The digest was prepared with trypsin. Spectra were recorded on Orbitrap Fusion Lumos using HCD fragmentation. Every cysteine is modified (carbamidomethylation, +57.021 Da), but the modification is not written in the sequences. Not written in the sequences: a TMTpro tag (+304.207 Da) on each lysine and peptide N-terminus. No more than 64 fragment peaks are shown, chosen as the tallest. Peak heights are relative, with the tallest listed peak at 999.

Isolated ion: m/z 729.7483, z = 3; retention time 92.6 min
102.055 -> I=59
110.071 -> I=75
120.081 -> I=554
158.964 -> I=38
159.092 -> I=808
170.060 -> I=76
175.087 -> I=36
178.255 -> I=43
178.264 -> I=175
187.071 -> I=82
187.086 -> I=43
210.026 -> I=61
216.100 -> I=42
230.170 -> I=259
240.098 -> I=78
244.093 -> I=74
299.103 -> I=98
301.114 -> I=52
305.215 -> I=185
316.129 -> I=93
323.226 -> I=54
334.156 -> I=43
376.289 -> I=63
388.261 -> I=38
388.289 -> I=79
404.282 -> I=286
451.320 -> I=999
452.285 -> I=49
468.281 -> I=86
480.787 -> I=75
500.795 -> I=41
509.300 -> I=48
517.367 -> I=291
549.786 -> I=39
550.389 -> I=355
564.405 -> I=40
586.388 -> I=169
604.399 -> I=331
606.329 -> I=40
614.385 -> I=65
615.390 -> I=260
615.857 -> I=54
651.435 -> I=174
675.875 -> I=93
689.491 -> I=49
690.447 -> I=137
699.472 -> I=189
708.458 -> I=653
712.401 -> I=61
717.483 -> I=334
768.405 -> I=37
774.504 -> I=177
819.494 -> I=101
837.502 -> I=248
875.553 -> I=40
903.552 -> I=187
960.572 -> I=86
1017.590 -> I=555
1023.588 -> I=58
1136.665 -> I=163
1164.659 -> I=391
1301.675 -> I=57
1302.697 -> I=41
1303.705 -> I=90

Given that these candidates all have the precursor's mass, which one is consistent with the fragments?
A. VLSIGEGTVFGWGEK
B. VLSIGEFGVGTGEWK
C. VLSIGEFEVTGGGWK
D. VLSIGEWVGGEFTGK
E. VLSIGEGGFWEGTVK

E, namely VLSIGEGGFWEGTVK.

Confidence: very high, 99%
Explained peaks: y1 (451.320), imm. W (159.092), y4 (708.458), b8 (1017.590), imm. F (120.081), b9 (1164.659), y2 (550.389), b4 (717.483), b3 (604.399), b2 (517.367), b1 (404.282), y5 (837.502), b4-H2O (699.472), b6 (903.552), tag ion (305.215), b5 (774.504), y3 (651.435), b3-H2O (586.388), a9 (1136.665), y4-H2O (690.447), y5-H2O (819.494), int(WE) (316.129), b7 (960.572), int(GE) (187.071), int(GEG) (244.093), a1 (376.289), imm. E (102.055), y6 (1023.588), int(GEGG) (301.114), a4 (689.491), int(FW) (334.156), a6 (875.553)